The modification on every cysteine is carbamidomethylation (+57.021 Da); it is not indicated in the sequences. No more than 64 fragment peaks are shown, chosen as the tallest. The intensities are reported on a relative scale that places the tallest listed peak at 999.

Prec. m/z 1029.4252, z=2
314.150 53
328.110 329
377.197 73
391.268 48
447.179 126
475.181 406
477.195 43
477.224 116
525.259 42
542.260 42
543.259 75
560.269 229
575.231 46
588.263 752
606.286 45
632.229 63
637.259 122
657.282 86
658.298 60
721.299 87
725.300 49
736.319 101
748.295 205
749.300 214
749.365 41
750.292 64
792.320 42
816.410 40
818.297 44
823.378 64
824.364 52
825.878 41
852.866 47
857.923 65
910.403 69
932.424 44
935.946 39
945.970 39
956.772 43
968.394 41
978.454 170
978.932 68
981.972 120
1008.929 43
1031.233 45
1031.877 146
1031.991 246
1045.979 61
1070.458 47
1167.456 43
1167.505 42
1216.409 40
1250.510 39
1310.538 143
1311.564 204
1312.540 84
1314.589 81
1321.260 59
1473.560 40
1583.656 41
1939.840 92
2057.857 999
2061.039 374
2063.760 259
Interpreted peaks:
y5: 748.295
b10: 1310.538
y11-H2O^2+: 736.319
Putative peptide: EYEM(ox)ESLFQHYCYSR (60%); or something else (40%)

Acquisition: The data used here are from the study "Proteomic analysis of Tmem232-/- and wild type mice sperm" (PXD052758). The sample was taken from Mus musculus. Experimental condition: material: sperm from caudal epididymis; time: 8 weeks old; multiplexed genotypes: Tmem232 knockout and wild type. Proteolytic enzyme: trypsin. For these measurements the instrument was timsTOF Pro. These are deconvoluted peaks, so an ion of higher charge, the precursor included, can appear at its 1+ m/z.